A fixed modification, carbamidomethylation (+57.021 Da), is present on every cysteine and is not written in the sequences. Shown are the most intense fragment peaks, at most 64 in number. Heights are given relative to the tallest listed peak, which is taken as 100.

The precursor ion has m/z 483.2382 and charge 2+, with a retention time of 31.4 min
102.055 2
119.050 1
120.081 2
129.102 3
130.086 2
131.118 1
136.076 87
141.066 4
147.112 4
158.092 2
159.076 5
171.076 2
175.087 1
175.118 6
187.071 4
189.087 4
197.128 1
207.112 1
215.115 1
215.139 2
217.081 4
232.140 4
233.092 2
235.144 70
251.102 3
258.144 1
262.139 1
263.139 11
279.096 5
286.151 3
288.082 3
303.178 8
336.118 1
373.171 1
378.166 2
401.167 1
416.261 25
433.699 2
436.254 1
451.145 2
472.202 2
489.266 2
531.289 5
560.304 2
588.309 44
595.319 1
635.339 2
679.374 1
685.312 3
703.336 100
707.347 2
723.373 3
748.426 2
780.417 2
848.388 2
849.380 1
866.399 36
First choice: VYDGDIAGR (confidence 99%)
Mods: none
Molecular formula: C41H64N12O15
Theoretical neutral mass: 964.4614 Da
Precursor mass error: +0.5 ppm
Intensity explained: 86%
Precursor neutral mass: 964.462 Da
Interpreted peaks: 136.08 = imm(Y); 158.09 = y1-NH3; 175.12 = y1; 215.12 = y2-NH3; 232.14 = y2; 235.14 = a2; 251.10 = int. YD-CO; 263.14 = b2; 279.10 = int. YD; 286.15 = y3-NH3; 288.08 = int. DGD; 303.18 = y3; 336.12 = int. YDG; 378.17 = b3; 401.17 = int. DGDI; 416.26 = y4; 433.70 = y8 2+; 451.15 = int. YDGD; 531.29 = y5; 588.31 = y6; 703.34 = y7; 848.39 = y8-H2O; 849.38 = y8-NH3; 866.40 = y8

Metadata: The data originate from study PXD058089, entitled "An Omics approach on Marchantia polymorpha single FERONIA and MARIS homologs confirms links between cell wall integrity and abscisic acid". The sample is from Marchantia polymorpha. Conditions of this sample: run type: fraction series; material: thallus with rhizoids; pooled conditions: Tak-1, Tak-2, Mpfer-1, Mpmri-1; extract: strong cation exchange fractionation; fraction: SCX fraction 5. Digestion: trypsin. MS/MS on Q Exactive Plus, fragmentation by HCD.